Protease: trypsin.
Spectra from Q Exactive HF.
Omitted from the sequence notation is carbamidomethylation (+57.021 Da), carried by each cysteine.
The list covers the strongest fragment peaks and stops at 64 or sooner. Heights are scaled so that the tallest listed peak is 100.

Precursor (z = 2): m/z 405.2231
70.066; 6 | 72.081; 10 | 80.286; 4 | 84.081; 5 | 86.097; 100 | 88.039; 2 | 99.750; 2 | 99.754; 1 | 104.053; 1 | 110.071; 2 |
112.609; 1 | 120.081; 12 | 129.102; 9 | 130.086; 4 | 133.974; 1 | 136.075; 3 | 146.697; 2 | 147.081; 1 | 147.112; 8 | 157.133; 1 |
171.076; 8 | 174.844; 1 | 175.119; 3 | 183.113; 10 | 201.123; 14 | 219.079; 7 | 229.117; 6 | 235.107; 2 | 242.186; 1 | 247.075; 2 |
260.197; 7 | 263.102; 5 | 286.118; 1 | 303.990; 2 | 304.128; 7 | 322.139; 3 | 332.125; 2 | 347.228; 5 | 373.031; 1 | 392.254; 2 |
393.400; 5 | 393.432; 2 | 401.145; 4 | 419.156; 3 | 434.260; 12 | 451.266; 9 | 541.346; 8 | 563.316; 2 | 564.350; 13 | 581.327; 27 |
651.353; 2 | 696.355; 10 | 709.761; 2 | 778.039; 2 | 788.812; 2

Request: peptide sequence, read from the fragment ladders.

A precursor at m/z 405.2231 with charge 2+ means a neutral mass of 808.432 Da.

The y ladder begins at 19.018 (water plus a proton) and is read from the C-terminus:
y1 147.112: +128.094 = K
y2 260.197: +113.085 = L/I
y3 347.228: +87.031 = S
y4 434.260: +87.032 = S
y5 581.327: +147.067 = F
y6 696.355: +115.028 = D
Interval from the last y ion to the full peptide (MH+): 113.08 = L/I

LDFSSLK, calculated mass 808.433 Da, is the peptide that was matched. The masses do not tell L from I, so that choice is not read from the ladders.

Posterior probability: 0.99
Peak identities:
147.112 y1 +K
260.197 y2 +L
347.228 y3 +S
434.260 y4 +S
581.327 y5 +F
696.355 y6 +D
229.117 b2 +LD
129.102 y1-H2O
130.086 y1-NH3
242.186 y2-H2O
563.316 y5-H2O
201.123 a2
235.107 FS internal
263.102 DF internal
304.128 FSS-H2O internal
322.139 FSS internal
84.081 immonium K-NH3
86.097 immonium L/I
88.039 immonium D
120.081 immonium F